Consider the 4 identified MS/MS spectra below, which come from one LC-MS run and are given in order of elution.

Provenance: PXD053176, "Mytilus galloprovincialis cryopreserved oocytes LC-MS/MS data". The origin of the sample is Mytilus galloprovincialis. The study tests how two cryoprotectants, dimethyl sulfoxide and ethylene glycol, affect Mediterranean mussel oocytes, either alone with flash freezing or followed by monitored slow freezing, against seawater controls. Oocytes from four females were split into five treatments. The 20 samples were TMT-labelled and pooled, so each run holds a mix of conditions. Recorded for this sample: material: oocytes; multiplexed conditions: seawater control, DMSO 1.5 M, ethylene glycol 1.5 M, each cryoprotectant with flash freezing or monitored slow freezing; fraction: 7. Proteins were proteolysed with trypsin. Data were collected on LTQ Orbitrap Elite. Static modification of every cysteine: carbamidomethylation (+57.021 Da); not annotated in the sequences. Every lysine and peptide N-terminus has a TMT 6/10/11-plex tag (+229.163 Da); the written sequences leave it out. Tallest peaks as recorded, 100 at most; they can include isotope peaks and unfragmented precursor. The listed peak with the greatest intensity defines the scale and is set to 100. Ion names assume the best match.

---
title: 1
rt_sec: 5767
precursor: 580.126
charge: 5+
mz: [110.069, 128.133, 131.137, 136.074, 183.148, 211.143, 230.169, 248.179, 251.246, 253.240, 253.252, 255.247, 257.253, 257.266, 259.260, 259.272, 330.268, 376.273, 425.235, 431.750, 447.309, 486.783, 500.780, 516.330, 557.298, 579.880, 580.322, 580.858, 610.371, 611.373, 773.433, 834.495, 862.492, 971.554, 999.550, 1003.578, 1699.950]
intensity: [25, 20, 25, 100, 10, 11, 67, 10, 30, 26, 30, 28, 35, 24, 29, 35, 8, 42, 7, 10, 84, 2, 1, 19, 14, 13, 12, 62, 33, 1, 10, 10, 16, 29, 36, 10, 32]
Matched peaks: 376.273 y1 +K | 447.309 y2 +A | 610.371 y3 +Y | 773.433 y4 +Y | 862.492 b5 | 431.750 b5²⁺ | 999.550 b6 +H | 557.298 b7²⁺ +N | 1699.950 b10 +QTK | 834.495 a5 | 971.554 a6 | 183.148 internal PL-CO | 211.143 internal PL | 425.235 internal PLVD | 110.069 immonium H | 136.074 immonium Y | 230.169 tag ion | 128.133 tag reporter | 131.137 tag reporter | 611.373 y3 13C
What it could be:
#1 RLEAYHNQTKPLVDYYAK [fairly confident]
Theoretical neutral mass: 2895.6215 Da | From protein: Adenylate kinase (MGAL_10B014075, A0A8B6GKD6) | Taxon: Mytilus galloprovincialis

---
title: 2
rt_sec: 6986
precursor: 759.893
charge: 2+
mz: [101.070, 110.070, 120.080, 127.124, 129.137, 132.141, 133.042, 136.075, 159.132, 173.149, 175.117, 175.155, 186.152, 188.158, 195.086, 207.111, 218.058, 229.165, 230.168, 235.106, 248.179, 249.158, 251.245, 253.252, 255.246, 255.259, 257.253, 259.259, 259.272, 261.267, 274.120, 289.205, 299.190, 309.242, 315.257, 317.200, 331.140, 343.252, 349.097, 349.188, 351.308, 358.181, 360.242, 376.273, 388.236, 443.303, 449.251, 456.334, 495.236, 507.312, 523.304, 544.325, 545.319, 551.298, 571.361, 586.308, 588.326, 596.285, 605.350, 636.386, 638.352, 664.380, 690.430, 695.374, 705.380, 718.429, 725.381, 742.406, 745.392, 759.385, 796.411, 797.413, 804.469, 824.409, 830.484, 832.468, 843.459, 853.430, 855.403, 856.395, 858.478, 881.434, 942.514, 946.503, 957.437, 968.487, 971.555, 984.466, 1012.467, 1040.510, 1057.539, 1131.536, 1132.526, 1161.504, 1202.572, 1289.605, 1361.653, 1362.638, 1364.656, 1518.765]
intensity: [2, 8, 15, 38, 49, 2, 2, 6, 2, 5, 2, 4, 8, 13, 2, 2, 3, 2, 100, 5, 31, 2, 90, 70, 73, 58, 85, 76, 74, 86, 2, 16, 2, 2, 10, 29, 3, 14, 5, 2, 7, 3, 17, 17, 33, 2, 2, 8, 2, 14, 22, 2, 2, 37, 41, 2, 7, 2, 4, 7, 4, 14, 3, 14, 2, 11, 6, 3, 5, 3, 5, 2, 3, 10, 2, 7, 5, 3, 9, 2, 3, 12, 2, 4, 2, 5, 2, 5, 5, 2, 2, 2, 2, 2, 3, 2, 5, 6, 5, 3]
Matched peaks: 376.273 y1 +K | 507.312 y2 +M | 638.352 y3 +M | 695.374 y4 +G | 855.403 y5 +C | 968.487 y6 +L | 1131.536 y7 +Y | 1202.572 y8 +A | 317.200 b1 +S | 388.236 b2 +A | 551.298 b3 +Y | 664.380 b4 +L | 824.409 b5 +C | 881.434 b6 +G | 1012.467 b7 +M | 289.205 a1 | 360.242 a2 | 523.304 a3 | 636.386 a4 | 796.411 a5 | 331.140 internal LCG | 349.097 internal CGM | 133.042 immonium C(cam) | 136.075 immonium Y | 230.168 tag ion | 127.124 tag reporter | 129.137 tag reporter | 797.413 a5 13C
What it could be:
#1 SAYLCGMMK [confident]
Theoretical neutral mass: 1517.7810 Da | From protein: Heterogeneous nuclear ribonucleoprotein R (MGAL_10B033442, A0A8B6EPK5) | Taxon: Mytilus galloprovincialis

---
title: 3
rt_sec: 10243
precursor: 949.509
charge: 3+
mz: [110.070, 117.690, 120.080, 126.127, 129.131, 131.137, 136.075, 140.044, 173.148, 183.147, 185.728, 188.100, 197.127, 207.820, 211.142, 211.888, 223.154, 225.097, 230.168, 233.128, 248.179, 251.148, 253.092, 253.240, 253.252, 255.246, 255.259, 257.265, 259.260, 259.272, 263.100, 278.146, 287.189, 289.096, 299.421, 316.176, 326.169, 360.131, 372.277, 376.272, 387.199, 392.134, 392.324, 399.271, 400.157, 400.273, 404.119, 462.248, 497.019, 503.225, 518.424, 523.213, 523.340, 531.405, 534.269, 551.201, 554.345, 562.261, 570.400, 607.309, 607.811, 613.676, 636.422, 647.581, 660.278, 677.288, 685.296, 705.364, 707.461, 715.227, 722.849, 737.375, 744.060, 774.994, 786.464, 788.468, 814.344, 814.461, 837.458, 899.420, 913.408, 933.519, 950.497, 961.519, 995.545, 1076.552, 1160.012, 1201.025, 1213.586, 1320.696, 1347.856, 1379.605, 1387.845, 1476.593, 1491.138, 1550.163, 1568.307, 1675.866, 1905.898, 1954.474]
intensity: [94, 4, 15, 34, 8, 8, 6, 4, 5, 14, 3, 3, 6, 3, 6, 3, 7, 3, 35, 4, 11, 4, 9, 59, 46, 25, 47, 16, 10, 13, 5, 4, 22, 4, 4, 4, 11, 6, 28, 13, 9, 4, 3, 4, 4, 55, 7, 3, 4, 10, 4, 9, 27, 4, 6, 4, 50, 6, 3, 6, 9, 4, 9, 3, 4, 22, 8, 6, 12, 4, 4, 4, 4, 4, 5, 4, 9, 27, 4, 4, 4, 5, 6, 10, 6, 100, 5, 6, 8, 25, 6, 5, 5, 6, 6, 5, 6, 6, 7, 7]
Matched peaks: 376.272 y1 +K | 523.340 y2 +F | 636.422 y3 +L | 707.461 y4 +A | 995.545 y6 +CQ | 1320.696 y9 +PID | 287.189 b1 +G | 400.273 b2 +I | 554.345 b4 +PG | 814.461 b6 +PY | 961.519 b7 +F | 1076.552 b8 +D | 607.309 b9²⁺ +H | 705.364 b11-H2O²⁺ | 372.277 a2 | 786.464 a6 | 183.147 internal IP-CO | 197.127 internal VP | 211.142 internal IP | 223.154 internal HI-CO | 225.097 internal DH-CO | 251.148 internal HI | 253.092 internal DH | 263.100 internal FD | 289.096 internal CQ | 326.169 internal PID | 360.131 internal CQA | 400.157 internal FDH | 404.119 internal DCQ | 523.213 internal PYFD | 562.261 internal PGPYF | 677.288 internal PGPYFD | 685.296 internal PIDCQA | 110.070 immonium H | 120.080 immonium F | 136.075 immonium Y | 230.168 tag ion | 126.127 tag reporter | 129.131 tag reporter | 131.137 tag reporter
What it could be:
#1 GIPGPYFDHITVPIDCQALFK [confident]
Theoretical neutral mass: 2845.5243 Da | From protein: Methyltransferase FkbM domain-containing protein (MGAL_10B037200, A0A8B6F0A3) | Taxon: Mytilus galloprovincialis

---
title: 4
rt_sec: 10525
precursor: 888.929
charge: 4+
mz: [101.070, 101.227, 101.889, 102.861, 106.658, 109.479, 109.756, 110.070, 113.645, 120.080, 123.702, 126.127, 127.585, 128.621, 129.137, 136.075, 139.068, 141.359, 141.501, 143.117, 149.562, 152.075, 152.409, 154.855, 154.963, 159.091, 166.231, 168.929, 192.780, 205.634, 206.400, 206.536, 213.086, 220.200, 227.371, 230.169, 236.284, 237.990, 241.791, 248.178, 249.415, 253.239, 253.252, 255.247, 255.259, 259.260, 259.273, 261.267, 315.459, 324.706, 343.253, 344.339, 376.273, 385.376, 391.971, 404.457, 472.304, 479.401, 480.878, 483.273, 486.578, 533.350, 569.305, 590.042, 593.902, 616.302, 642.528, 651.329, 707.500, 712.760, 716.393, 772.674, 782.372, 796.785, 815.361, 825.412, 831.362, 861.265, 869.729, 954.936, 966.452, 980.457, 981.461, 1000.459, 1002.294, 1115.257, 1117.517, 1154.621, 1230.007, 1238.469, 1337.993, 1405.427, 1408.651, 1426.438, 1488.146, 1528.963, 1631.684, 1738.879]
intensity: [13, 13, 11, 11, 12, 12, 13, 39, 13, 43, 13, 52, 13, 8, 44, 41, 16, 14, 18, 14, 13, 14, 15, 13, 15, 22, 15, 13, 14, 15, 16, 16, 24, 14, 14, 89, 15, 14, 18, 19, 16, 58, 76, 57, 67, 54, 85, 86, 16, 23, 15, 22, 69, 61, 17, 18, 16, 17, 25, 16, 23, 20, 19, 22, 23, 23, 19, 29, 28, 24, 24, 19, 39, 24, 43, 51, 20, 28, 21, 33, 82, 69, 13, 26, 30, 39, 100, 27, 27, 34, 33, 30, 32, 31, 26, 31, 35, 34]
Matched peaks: 376.273 y1 +K | 651.329 y3 +CD | 782.372 y4 +M | 966.452 y6 +PS | 343.253 b1 +I | 980.457 b6 | 1117.517 b7 +H | 815.361 b11²⁺ | 101.070 immonium Q | 110.070 immonium H | 120.080 immonium F | 136.075 immonium Y | 159.091 immonium W | 230.169 tag ion | 126.127 tag reporter | 129.137 tag reporter | 981.461 b6 13C
What it could be:
#1 IMYNNDHPDWNQALSLGIQFPSMCDK [fairly confident]
Theoretical neutral mass: 3551.7042 Da | From protein: C2 domain-containing protein (MGAL_10B020793, A0A8B6DMF0) | Taxon: Mytilus galloprovincialis